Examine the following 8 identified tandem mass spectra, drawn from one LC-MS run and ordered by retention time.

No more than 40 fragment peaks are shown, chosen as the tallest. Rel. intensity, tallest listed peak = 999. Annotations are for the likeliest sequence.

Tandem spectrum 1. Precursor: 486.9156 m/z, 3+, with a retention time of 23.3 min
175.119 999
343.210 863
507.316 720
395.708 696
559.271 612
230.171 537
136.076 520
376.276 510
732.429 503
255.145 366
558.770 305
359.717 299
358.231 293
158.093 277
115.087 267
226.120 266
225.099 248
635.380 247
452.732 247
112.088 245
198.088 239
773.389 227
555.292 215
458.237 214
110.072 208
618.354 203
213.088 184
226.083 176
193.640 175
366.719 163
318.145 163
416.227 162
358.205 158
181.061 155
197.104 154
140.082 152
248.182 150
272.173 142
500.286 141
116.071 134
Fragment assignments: 175.119 -> y1, 272.173 -> y2, 343.210 -> y3, 458.237 -> y4, 555.292 -> y5, 193.640 -> b1++, 395.708 -> b5++, 452.732 -> b6++, 558.770 -> b8++, 158.093 -> y1-NH3, 255.145 -> y2-NH3, 500.286 -> b2-NH3, 773.389 -> b5-NH3, 213.088 -> int. PD, 112.088 -> imm(R-NH3), 230.171 -> whole tag
Rank 1: [TMT6plex]-RMTGDNPDAPR (0.99)
Calculated mass: 1457.7248 Da | Error: +0.1 ppm | Precursor neutral mass: 1457.725 Da

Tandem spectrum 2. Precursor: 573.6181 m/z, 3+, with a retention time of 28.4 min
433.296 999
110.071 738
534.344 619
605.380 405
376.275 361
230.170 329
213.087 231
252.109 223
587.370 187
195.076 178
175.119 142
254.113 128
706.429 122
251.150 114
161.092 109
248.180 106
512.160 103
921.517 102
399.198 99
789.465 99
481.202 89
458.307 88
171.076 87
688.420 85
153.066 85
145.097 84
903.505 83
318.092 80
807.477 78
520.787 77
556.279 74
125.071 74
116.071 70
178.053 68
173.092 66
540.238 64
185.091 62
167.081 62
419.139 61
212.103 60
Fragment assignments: 376.275 -> y1, 433.296 -> y2, 534.344 -> y3, 605.380 -> y4, 706.429 -> y5, 807.477 -> y6, 921.517 -> y7, 587.370 -> y4-H2O, 688.420 -> y5-H2O, 789.465 -> y6-H2O, 903.505 -> y7-H2O, 520.787 -> y8-H2O++, 213.087 -> b2-H2O, 145.097 -> int. TA-CO, 173.092 -> int. TA, 251.150 -> int. IH, 252.109 -> int. HN, 318.092 -> int. SDD, 419.139 -> int. TSDD, 481.202 -> int. DDIH, 110.071 -> imm(H), 230.170 -> whole tag
Rank 1: [Acetyl]-STSDDIHNTTATGK[TMT6plex] (0.99)
Calculated mass: 1717.8322 Da | Error: +0.2 ppm | Precursor neutral mass: 1717.832 Da

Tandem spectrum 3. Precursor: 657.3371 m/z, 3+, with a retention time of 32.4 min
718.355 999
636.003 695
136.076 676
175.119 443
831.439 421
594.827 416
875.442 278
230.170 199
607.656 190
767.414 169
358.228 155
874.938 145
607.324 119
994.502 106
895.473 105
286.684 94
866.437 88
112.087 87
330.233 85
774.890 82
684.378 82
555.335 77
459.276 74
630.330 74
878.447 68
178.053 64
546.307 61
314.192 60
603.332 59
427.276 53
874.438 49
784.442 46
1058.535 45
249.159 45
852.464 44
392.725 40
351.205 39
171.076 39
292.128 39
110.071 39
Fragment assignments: 175.119 -> y1, 286.684 -> y4++, 351.205 -> y5++, 358.228 -> b1, 459.276 -> b2, 546.307 -> b3, 603.332 -> b4, 718.355 -> b5, 831.439 -> b6, 994.502 -> b7, 314.192 -> y2-NH3, 427.276 -> y3-NH3, 555.335 -> y4-NH3, 684.378 -> y5-NH3, 784.442 -> y6-CH4SO, 330.233 -> a1, 636.003 -> precursor-CH4SO+++, 292.128 -> int. YQ, 112.087 -> imm(R-NH3), 136.076 -> imm(Y), 230.170 -> whole tag
Rank 1: [TMT6plex]-QTSGDLYQM[Oxidation]EQIRR (0.99)
Calculated mass: 1968.9890 Da | Error: +0.2 ppm | Precursor neutral mass: 1968.989 Da

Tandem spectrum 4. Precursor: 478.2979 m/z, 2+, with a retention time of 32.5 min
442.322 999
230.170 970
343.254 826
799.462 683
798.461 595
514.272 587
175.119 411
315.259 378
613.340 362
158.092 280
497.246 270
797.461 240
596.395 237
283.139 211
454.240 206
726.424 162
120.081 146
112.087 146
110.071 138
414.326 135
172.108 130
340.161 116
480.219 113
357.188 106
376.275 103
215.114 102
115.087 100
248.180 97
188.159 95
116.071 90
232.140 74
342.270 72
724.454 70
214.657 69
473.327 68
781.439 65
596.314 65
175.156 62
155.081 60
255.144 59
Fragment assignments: 175.119 -> y1, 232.140 -> y2, 514.272 -> y5, 613.340 -> y6, 343.254 -> b1, 442.322 -> b2, 596.395 -> b4, 724.454 -> b5, 158.092 -> y1-NH3, 215.114 -> y2-NH3, 497.246 -> y5-NH3, 596.314 -> y6-NH3, 315.259 -> a1, 414.326 -> a2, 155.081 -> int. PG, 283.139 -> int. PGQ, 340.161 -> int. PGQG, 112.087 -> imm(R-NH3), 230.170 -> whole tag
Rank 1: [TMT6plex]-IVPGQGR (0.98)
Calculated mass: 954.5814 Da | Error: -0.1 ppm | Precursor neutral mass: 954.581 Da

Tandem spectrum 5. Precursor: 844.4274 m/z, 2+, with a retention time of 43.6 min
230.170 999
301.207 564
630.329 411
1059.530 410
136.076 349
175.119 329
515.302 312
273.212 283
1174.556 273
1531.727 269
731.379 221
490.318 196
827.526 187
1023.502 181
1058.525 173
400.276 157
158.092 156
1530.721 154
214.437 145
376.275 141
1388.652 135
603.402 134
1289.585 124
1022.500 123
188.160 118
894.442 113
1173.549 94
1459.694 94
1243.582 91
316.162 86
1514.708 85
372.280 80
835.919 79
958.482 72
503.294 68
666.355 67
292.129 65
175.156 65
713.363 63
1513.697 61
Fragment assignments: 175.119 -> y1, 503.294 -> y5, 666.355 -> y6, 1058.525 -> y9, 1173.549 -> y10, 301.207 -> b1, 400.276 -> b2, 515.302 -> b3, 630.329 -> b4, 731.379 -> b5, 894.442 -> b6, 1022.500 -> b7, 158.092 -> y1-NH3, 316.162 -> y3-NH3, 713.363 -> b5-H2O, 273.212 -> a1, 372.280 -> a2, 835.919 -> precursor-NH3++, 292.129 -> int. YQ, 136.076 -> imm(Y), 230.170 -> whole tag
Rank 1: [TMT6plex]-AVDDTYQYGLSAR (0.99)
Calculated mass: 1686.8416 Da | Error: -0.8 ppm | Precursor neutral mass: 1686.840 Da

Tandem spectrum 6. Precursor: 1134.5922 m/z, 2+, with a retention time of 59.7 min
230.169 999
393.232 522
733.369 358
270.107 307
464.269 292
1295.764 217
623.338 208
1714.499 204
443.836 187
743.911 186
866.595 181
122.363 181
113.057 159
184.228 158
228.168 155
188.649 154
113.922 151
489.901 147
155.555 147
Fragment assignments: 623.338 -> y3, 393.232 -> b1, 464.269 -> b2, 733.369 -> b5, 270.107 -> int. PGD, 230.169 -> whole tag
Rank 1: [TMT6plex]-YAPGDLVGVGC[Carbamidomethyl]IVDSC[Carbamidomethyl]K[TMT6plex] (0.90)
Calculated mass: 2267.1696 Da | Error: +0.1 ppm | Precursor neutral mass: 2267.170 Da

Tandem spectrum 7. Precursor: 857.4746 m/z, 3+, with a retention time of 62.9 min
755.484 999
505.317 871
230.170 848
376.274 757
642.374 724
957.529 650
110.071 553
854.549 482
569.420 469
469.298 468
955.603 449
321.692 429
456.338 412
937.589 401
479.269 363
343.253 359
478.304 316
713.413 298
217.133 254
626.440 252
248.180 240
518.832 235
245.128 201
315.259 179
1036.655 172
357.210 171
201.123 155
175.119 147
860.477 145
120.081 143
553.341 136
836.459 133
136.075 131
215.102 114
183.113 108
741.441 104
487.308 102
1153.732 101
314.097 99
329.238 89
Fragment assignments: 376.274 -> y1, 505.317 -> y2, 642.374 -> y3, 321.692 -> y3++, 713.413 -> y4, 357.210 -> y4++, 860.477 -> y5, 957.529 -> y6, 479.269 -> y6++, 343.253 -> b1, 456.338 -> b2, 569.420 -> b3, 626.440 -> b4, 755.484 -> b5, 854.549 -> b6, 955.603 -> b7, 1153.732 -> b9, 487.308 -> y2-H2O, 937.589 -> b7-H2O, 1036.655 -> b8-H2O, 315.259 -> a1, 183.113 -> int. VT-H2O, 201.123 -> int. VT, 215.102 -> int. VD, 217.133 -> int. PF-CO, 245.128 -> int. PF, 110.071 -> imm(H), 120.081 -> imm(F), 230.170 -> whole tag
Rank 1: [TMT6plex]-ILIGEVTVVDESEPFAHEK[TMT6plex] (0.99)
Calculated mass: 2569.4045 Da | Error: -1.0 ppm | Precursor neutral mass: 2569.402 Da

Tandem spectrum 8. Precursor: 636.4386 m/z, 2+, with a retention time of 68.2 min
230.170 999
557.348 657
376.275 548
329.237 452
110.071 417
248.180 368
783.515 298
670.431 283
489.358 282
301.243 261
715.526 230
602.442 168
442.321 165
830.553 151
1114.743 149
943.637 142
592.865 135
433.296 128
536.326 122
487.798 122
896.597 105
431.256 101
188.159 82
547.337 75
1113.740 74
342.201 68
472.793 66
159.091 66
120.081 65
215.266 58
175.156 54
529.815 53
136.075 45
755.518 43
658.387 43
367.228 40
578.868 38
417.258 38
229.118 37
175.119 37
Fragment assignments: 376.275 -> y1, 489.358 -> y2, 602.442 -> y3, 715.526 -> y4, 830.553 -> y5, 943.637 -> y6, 329.237 -> b1, 442.321 -> b2, 557.348 -> b3, 670.431 -> b4, 783.515 -> b5, 896.597 -> b6, 301.243 -> a1, 755.518 -> a5, 229.118 -> int. ID, 342.201 -> int. IDL, 230.170 -> whole tag
Rank 1: [TMT6plex]-VIDLLIK[TMT6plex] (0.99)
Calculated mass: 1270.8630 Da | Error: -0.3 ppm | Precursor neutral mass: 1270.863 Da

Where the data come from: Protease for the digest: trypsin.